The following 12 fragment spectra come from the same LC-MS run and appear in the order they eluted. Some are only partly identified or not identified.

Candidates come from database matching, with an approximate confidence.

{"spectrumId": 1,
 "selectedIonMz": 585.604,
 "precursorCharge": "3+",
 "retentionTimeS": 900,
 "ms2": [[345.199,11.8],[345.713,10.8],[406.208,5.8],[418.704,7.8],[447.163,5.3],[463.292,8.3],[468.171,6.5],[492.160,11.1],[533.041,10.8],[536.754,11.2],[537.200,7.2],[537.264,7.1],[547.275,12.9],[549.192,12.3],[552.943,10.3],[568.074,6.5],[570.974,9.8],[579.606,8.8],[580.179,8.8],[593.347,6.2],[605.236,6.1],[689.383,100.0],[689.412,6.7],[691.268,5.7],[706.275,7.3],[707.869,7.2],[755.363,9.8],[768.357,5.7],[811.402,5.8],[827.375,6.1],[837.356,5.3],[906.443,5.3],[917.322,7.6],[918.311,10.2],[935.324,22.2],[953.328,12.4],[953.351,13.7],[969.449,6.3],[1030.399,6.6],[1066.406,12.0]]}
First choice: ENS(ph)RPDSSLPETSKK
Confidence in the match: low, 40%
Other possibilities: ENSRPDS(ph)SLPETSKK - very low, 10%; ENSRPDSS(ph)LPETSKK - very low, 5%
Ion assignments (first sequence):
mz,ion
345.199,y6++
463.292,y4
468.171,b8-H2O++
549.192,b4-H2O
552.943,parent-H3PO4+++
579.606,parent-H2O+++
689.383,y6
935.324,b8-H2O
953.328,b8
1066.406,b9

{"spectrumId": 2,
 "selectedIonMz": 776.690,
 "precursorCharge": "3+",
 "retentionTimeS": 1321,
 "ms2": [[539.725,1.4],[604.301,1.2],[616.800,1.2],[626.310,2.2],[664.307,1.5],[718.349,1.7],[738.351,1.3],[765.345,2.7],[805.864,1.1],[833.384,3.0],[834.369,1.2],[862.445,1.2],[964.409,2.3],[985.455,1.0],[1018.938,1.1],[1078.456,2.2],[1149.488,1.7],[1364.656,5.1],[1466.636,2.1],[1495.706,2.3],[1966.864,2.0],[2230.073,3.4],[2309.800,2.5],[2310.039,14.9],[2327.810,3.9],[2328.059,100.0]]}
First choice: DKKS(ph)PLIESTANMDNNQSQK
Confidence in the match: high, 90%
Modifications: phosphorylation on S4; Molecular formula: C91H155N28O39PS; Cleavages seen: 9 of 19; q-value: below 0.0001
Ion assignments:
mz,ion
539.725,y9++
604.301,y5
616.800,b11-H2O++
718.349,y6
738.351,y19+++
805.864,b14++
833.384,y7
862.445,b7
964.409,y8
1018.938,b18-NH3++
1078.456,y9
1149.488,y10
1364.656,b12
1466.636,y13
1495.706,b13
1966.864,b17
2328.059,parent

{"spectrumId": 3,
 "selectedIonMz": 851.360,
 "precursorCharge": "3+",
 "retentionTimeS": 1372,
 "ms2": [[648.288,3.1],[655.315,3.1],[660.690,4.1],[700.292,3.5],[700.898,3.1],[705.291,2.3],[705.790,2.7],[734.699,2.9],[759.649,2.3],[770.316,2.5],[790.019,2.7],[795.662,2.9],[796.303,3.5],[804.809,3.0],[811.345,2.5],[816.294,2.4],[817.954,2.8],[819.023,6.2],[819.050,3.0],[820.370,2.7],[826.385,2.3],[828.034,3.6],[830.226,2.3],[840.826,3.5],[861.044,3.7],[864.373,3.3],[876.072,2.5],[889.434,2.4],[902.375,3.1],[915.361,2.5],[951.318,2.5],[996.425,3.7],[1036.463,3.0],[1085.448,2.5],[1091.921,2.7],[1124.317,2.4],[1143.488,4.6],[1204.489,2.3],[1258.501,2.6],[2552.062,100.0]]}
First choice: APSEEELHGDQTDFGQGSQS(ph)PQK
Confidence in the match: low, 50%
Other possibilities: APSEEELHGDQTDFGQGS(ph)QSPQK - very low, 10%
Ion assignments (first sequence):
mz,ion
705.291,b13++
705.790,b13++ iso1
770.316,b14-NH3++
811.345,y7
996.425,y9
1143.488,y10
1258.501,y11
2552.062,parent

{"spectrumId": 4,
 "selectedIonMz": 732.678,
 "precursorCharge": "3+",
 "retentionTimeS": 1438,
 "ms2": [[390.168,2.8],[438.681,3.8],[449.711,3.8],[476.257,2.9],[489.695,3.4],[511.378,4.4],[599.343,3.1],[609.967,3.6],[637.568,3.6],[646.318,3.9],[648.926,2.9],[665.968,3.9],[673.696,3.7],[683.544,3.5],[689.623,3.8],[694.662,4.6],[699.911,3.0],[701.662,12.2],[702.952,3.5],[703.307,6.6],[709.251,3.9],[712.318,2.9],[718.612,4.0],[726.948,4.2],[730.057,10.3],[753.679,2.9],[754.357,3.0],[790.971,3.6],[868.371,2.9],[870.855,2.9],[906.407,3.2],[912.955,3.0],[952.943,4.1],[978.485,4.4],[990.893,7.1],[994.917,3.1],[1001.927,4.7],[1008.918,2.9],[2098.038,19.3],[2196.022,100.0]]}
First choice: AALEPKESRS(ph)PQQS(ph)AALPR
Confidence in the match: low, 55%
Ion assignments:
mz,ion
870.855,b15++
906.407,b16++
978.485,y17-H3PO4++
2196.022,parent

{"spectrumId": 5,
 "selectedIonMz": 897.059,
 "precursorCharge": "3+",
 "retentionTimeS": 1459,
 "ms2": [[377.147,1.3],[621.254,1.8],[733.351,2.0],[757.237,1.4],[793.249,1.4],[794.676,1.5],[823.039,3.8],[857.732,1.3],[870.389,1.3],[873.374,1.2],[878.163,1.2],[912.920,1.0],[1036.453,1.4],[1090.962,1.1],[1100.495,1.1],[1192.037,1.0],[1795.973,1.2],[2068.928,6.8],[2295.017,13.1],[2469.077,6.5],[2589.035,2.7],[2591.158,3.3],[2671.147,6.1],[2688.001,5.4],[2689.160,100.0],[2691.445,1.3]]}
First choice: GYSSPEPDIQDSSGSEAQS(ph)VKPSTR
Confidence in the match: very low, 15%
Other possibilities: GYSSPEPDIQDSSGSEAQSVKPS(ph)TR - very low, 15%; GYSSPEPDIQDSSGS(ph)EAQSVKPSTR - very low, 10%; GYSSPEPDIQDSSGSEAQSVKPST(ph)R - very low, 5%
Ion assignments (first sequence):
mz,ion
377.147,b4-H2O
621.254,b6
1090.962,y20-NH3++
2068.928,y19
2295.017,y21
2469.077,y23
2689.160,parent

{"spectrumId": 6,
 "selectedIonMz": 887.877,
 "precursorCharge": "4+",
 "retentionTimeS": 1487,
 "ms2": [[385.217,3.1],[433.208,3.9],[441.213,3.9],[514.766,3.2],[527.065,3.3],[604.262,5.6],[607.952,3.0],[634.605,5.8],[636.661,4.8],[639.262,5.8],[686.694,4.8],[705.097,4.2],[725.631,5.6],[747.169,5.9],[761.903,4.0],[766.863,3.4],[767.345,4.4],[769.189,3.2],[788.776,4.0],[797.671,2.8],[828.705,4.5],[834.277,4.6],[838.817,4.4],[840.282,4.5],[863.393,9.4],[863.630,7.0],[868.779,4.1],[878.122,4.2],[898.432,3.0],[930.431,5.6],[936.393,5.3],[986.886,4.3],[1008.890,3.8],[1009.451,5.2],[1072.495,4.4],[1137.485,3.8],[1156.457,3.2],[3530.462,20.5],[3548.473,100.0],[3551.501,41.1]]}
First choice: RTNS(ph)DSALHQSTMT(ph)PTQPESFSSGSQDVHQK
Confidence in the match: very low, 15%
Other possibilities: RT(ph)NSDSALHQSTMT(ph)PTQPESFSSGSQDVHQK - very low, 5%; RTNSDS(ph)ALHQSTMT(ph)PTQPESFSSGSQDVHQK - very low, 5%; RTNSDSALHQS(ph)TMT(ph)PTQPESFSSGSQDVHQK - very low, 5%
Ion assignments (first sequence):
mz,ion
441.213,b4-H3PO4
639.262,b11++
898.432,y8
1008.890,b17++
1072.495,y10
1156.457,b20-H2O++
3548.473,parent

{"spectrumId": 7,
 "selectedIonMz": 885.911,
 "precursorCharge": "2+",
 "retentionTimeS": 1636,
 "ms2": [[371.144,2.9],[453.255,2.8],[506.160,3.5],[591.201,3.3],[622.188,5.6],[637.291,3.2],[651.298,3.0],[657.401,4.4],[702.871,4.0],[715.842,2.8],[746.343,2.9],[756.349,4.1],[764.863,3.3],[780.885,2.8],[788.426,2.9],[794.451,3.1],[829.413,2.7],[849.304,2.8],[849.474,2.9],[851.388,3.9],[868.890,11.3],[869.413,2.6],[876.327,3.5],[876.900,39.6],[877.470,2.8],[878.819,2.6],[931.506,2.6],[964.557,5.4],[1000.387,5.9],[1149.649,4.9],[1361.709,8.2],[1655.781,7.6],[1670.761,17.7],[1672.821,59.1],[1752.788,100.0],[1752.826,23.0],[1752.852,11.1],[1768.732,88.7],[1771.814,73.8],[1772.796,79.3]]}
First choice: QGGS(ph)PDGQGLHVSNLPK
Confidence in the match: high, 90%
Modifications: phosphorylation on S4; Molecular formula: C71H116N23O28P; Cleavages seen: 6 of 16; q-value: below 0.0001
Ion assignments:
mz,ion
622.188,b6
657.401,y6
756.349,y14-NH3++
764.863,y14++
794.451,y7
876.900,parent-H2O++
964.557,y9
1149.649,y11
1361.709,y13

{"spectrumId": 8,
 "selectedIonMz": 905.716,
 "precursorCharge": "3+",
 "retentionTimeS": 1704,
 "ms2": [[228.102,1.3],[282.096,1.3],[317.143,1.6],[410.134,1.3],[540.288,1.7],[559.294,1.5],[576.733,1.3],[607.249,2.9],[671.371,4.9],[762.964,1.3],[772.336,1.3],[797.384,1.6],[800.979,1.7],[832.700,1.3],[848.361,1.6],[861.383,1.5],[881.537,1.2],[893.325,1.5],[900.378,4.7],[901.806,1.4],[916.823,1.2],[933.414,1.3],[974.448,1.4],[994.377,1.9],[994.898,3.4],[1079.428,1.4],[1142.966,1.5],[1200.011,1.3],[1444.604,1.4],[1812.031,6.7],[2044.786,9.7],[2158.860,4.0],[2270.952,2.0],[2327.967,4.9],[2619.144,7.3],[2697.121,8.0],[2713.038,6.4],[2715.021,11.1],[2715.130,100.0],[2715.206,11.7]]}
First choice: ATGSAGLLGDPEC(cam)EGSPPEHS(ph)PEQGR
Confidence in the match: high, 85%
Other possibilities: ATGSAGLLGDPEC(cam)EGS(ph)PPEHSPEQGR - very low, 5%
Modifications: carbamidomethylation on C13 and phosphorylation on S21; Molecular formula: C107H168N33O46PS; Cleavages seen: 7 of 25; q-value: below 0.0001
Ion assignments (first sequence):
mz,ion
317.143,b4
607.249,y10++
671.371,b8
994.377,y17++
1079.428,y19++
1200.011,y22++
2044.786,y18
2270.952,y20
2327.967,y21
2715.130,parent

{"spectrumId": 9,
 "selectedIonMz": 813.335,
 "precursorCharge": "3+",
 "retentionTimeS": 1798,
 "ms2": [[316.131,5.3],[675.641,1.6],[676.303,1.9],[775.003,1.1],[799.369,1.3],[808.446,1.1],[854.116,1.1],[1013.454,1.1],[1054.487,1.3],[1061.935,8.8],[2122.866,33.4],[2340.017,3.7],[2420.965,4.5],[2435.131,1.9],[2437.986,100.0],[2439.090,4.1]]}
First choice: WEPGS(ph)VRHSTS(ph)PASSEYSWK
Confidence in the match: very low, 15%
Other possibilities: WEPGSVRHS(ph)TS(ph)PASSEYSWK - very low, 15%; WEPGSVRHST(ph)S(ph)PASSEYSWK - very low, 10%
Ion assignments (first sequence):
mz,ion
316.131,b2
799.369,y6
1054.487,y9
1061.935,y18++
2122.866,y18
2437.986,parent

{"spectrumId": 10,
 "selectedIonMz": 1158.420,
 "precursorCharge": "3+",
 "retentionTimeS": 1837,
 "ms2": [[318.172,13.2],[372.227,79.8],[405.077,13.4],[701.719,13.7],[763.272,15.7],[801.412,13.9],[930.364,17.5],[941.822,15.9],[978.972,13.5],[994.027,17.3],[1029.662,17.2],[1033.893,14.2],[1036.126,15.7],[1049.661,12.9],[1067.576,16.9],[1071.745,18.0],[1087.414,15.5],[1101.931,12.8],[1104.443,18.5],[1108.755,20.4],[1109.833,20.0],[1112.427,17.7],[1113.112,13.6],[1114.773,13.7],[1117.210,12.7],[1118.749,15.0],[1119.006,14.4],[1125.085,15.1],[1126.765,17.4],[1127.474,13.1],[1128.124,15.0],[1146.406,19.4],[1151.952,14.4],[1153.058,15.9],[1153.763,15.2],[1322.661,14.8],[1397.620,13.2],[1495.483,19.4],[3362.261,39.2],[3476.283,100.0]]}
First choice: EVEEDS(ph)EDEEMSEDEEDDSS(ph)GEEVVIPQK
Confidence in the match: low, 40%
Other possibilities: EVEEDSEDEEMSEDEEDDS(ph)S(ph)GEEVVIPQK - very low, 5%; EVEEDSEDEEMS(ph)EDEEDDSS(ph)GEEVVIPQK - very low, 5%
Ion assignments (first sequence):
mz,ion
372.227,y3
1067.576,y10-H3PO4
1101.931,y19++

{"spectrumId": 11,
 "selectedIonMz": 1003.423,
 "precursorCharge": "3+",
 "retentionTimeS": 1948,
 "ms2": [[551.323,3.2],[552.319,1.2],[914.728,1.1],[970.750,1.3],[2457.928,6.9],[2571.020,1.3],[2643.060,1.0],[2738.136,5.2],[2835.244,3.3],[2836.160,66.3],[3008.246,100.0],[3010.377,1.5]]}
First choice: TAPPALPTGYDSEEEEESRPMS(ph)YDEK
Confidence in the match: very low, 10%
Other possibilities: TAPPALPTGY(ph)DSEEEEESRPMSYDEK - very low, 10%; TAPPALPTGYDSEEEEESRPMSY(ph)DEK - very low, 10%; TAPPALPTGYDSEEEEES(ph)RPMSYDEK - very low, 10%
Ion assignments (first sequence):
mz,ion
551.323,b6
970.750,parent-H3PO4+++
2457.928,y20
2571.020,y21
2738.136,y24-H3PO4
2836.160,y24
3008.246,parent

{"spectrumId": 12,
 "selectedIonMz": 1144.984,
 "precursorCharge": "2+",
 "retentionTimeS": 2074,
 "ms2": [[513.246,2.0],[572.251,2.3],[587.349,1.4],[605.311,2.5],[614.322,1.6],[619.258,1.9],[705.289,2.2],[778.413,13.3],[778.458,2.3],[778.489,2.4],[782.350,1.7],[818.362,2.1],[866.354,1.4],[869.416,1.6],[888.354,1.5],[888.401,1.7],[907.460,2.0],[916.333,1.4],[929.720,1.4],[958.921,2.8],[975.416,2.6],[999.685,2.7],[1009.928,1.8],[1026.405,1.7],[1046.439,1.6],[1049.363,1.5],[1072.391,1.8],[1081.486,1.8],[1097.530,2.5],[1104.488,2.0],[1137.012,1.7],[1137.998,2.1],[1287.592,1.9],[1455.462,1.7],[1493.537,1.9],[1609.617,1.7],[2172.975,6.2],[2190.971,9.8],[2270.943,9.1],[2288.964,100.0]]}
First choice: SWTSSSS(ph)LSDTYEPNYGTVK
Confidence in the match: very low, 15%
Other possibilities: S(ph)WTSSSSLSDTYEPNYGTVK - very low, 10%; SWTSSS(ph)SLSDTYEPNYGTVK - very low, 10%; SWTSS(ph)SSLSDTYEPNYGTVK - very low, 5%
Ion assignments (first sequence):
mz,ion
705.289,b7-H3PO4
778.413,y7
818.362,b8-H3PO4
888.354,a8
907.460,y8
916.333,b8
1493.537,b13-H2O
2288.964,parent

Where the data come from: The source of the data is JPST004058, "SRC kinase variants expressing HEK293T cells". Source species: Homo sapiens. Sample conditions: strain: HEK293T; material: cell lysate; extract: TiO2 phosphopeptide enrichment; genotype: GFP only (control). Proteolysis was carried out with trypsin.